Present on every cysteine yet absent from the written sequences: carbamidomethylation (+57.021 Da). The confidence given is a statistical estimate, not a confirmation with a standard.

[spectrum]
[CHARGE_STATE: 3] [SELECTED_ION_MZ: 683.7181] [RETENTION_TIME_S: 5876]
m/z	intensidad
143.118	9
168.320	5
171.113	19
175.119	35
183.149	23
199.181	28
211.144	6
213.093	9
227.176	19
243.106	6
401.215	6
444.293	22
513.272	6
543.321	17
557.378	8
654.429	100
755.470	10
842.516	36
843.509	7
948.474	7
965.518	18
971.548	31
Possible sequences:
1. ILGDNPLGQGLESTPLGIVR (99%)
Formula: C90H153N25O29; Theoretical neutral mass: 2048.1266 Da; Precursor error: +2.9 ppm; Intensity explained: 88%; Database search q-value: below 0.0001
Matched peaks: 143.118 = int. LG-CO; 171.113 = int. LG; 175.119 = y1; 183.149 = int. PL-CO; 199.181 = a2; 211.144 = int. PL; 227.176 = b2; 444.293 = y4; 513.272 = b5; 557.378 = y5; 654.429 = y6; 755.470 = y7; 842.516 = y8; 948.474 = b10-NH3; 965.518 = b10; 971.548 = y9

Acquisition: The biological material was derived from Microbacterium sp. Sample details: strain: HG3. The protease used was trypsin. The instrument in this experiment was Q Exactive HF.